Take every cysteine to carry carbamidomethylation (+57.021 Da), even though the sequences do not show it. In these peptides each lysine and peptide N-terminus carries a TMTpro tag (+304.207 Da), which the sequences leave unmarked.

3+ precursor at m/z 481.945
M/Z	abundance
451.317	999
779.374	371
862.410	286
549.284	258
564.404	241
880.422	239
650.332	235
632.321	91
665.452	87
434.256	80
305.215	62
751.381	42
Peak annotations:
m/z 451.317: y1
m/z 564.404: y2
m/z 665.452: y3
m/z 434.256: b1
m/z 549.284: b2
m/z 650.332: b3
m/z 779.374: b4
m/z 880.422: b5
m/z 632.321: b3-H2O
m/z 862.410: b5-H2O
m/z 751.381: a4
m/z 305.215: intact tag
Top candidate: EDTETIK
Confidence: high, 90%
Lower-ranked matches: EDTETLK [very low, 5%]
Formula: C50[13C]14H108N10[15N]4O22
Share of listed intensity explained: 100%
Neutral mass: 1442.813 Da

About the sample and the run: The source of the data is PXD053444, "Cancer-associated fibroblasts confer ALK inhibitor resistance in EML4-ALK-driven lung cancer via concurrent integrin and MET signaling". The sample is from Homo sapiens. Recorded for this sample: run type: fraction series; extract: whole proteome (no phospho-enrichment); tmt channels: vehicle (DMSO) or ALK inhibitor (AL1), monoculture or coculture with fibroblasts, 4 replicates each; fraction: 05. The enzyme used for digestion was trypsin. Data acquired on Q Exactive.